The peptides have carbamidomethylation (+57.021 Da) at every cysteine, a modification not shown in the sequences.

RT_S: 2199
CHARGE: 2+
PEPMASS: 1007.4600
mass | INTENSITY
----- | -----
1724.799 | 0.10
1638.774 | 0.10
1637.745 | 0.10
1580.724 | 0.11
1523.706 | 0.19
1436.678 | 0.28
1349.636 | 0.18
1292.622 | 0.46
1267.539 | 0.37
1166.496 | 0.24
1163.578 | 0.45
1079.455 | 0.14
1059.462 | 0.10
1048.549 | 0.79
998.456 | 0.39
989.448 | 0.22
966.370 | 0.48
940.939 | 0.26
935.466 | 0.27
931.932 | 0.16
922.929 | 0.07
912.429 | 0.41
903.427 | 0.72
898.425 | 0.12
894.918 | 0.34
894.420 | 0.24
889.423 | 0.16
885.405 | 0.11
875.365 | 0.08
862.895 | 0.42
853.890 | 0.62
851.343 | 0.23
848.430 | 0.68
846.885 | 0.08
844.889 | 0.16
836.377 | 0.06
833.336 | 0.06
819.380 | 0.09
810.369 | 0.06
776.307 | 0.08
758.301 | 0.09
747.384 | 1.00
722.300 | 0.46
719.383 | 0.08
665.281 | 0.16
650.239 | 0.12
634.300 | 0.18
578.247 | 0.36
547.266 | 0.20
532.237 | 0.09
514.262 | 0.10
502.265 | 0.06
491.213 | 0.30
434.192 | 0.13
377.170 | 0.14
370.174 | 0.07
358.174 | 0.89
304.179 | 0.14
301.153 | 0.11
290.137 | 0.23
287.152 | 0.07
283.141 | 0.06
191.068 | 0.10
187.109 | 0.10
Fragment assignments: 191.068: y2 +GN(+0.98), 290.137: y3 +V, 377.170: y4 +S, 434.192: y5 +G, 491.213: y6 +G, 578.247: y7 +S, 665.281: y8 +S, 722.300: y9 +G, 851.343: y10 +E, 966.370: y11 +D, 1079.455: y12 +L, 1166.496: y13 +S, 1267.539: y14 +T, 304.179: b2 +FR, 547.266: b4 +NE, 634.300: b5 +S, 747.384: b6 +I, 848.430: b7 +T, 935.466: b8 +S, 1048.549: b9 +L, 1163.578: b10 +D, 1292.622: b11 +E, 1349.636: b12 +G, 1436.678: b13 +S, 1523.706: b14 +S, 1580.724: b15 +G, 1637.745: b16 +G, 819.380: b16++, 1724.799: b17 +S, 862.895: b17++, 912.429: b18++ +V, 940.939: b19++ +G, 833.336: y10-H2O, 287.152: b2-NH3, 810.369: b16-H2O++, 853.890: b17-H2O++, 903.427: b18-H2O++, 931.932: b19-H2O++, 998.456: p-H2O++, 187.109: internal-SV, 301.153: internal-GGSV
Top candidate: FRNESITSLDEGSSGGSVGN(+0.98), 0.99
Calculated monoisotopic mass: 2012.8923 Da; Mass error: +6.5 ppm; Intensity explained: 77%; Protein: SHC-transforming protein 4 (SHC4, Q6S5L8); Location: 33-52; Species: Homo sapiens; Residues whose order the peaks leave open: F1-R2, N3-E4

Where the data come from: The sample was prepared from Homo sapiens. These are HCD spectra.